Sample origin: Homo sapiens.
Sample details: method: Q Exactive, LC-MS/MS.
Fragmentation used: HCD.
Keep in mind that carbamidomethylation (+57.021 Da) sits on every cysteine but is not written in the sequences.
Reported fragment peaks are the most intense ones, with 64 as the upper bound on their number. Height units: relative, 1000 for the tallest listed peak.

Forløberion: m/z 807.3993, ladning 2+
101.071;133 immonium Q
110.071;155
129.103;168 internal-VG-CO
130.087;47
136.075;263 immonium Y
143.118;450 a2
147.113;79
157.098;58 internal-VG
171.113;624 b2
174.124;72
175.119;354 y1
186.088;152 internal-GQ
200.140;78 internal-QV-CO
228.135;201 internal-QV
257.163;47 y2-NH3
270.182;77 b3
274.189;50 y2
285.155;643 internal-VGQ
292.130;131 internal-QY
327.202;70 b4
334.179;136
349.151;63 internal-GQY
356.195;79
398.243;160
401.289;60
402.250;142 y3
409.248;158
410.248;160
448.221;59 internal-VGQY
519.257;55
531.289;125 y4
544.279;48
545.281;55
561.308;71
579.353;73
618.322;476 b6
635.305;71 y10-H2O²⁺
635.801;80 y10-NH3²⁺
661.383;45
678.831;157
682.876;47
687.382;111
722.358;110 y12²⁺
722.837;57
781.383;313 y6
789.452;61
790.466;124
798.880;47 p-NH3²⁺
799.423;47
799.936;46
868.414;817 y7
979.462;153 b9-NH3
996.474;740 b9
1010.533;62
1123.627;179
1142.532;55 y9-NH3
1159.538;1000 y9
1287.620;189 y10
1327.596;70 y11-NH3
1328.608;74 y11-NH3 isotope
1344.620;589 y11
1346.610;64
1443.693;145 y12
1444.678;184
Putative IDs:
  AVVGQYQSYSEQVR: near certain, 99%
Molecular formula: C70H108N20O24
Error: -0.3 ppm
Bonds covered: 12 of 13
Protein's organism: Homo sapiens